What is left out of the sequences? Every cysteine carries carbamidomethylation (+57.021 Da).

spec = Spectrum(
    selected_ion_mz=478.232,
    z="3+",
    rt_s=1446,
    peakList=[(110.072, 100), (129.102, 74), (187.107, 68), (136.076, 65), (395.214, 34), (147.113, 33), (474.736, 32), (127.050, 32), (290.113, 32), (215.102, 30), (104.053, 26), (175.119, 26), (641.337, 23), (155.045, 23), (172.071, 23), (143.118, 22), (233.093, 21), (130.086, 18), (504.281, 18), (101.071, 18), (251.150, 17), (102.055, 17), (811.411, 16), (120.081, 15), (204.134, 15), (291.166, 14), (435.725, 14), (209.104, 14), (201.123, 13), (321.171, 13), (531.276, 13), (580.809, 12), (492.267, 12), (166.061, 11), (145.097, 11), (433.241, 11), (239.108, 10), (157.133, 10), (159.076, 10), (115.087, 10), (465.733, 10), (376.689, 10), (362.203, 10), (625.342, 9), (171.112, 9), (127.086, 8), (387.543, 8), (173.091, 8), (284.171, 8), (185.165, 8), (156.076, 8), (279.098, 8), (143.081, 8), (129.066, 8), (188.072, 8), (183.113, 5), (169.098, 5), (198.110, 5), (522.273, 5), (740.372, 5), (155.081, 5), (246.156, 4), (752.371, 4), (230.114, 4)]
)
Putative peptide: GNYDLTQHAAASGK (0.99)
PTMs: none
Molecular formula: C60H93N19O22
Calculated mass: 1431.6743 Da
Backbone bonds with an ion: 10 of 13
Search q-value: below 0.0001
Protein match: Aminoacyl-transfer RNA synthetases class-II family profile domain-containing protein (PANT1444_LOCUS19048, A0A7S0I0N9)
Protein positions: 59-72
Precursor neutral mass: 1431.674 Da
Order not shown by the fragments: G1-N2, Y3-D4, T6-Q7
Peak assignments: y1 147.113; y2 204.134; y3 291.166; y4 362.203; y5 433.241; y6 504.281; y7 641.337; y7²⁺ 321.171; y9²⁺ 435.725; y10²⁺ 492.267; b2 172.071; y1-H2O 129.102; y1-NH3 130.086; y2-NH3 187.107; y4-NH3²⁺ 173.091; y8-NH3 752.371; y8-NH3²⁺ 376.689; b2-NH3 155.045; internal AA-CO 115.087; internal AA 143.081; internal AS 159.076; internal HA 209.104; internal TQ 230.114; internal YD 279.098; Q immonium 101.071; H immonium 110.072; Y immonium 136.076

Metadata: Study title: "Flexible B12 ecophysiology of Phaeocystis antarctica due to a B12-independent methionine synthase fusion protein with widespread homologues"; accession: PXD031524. Sampled organism(s): Phaeocystis antarctica. The peptides result from digestion with trypsin. Spectra were acquired on Q Exactive.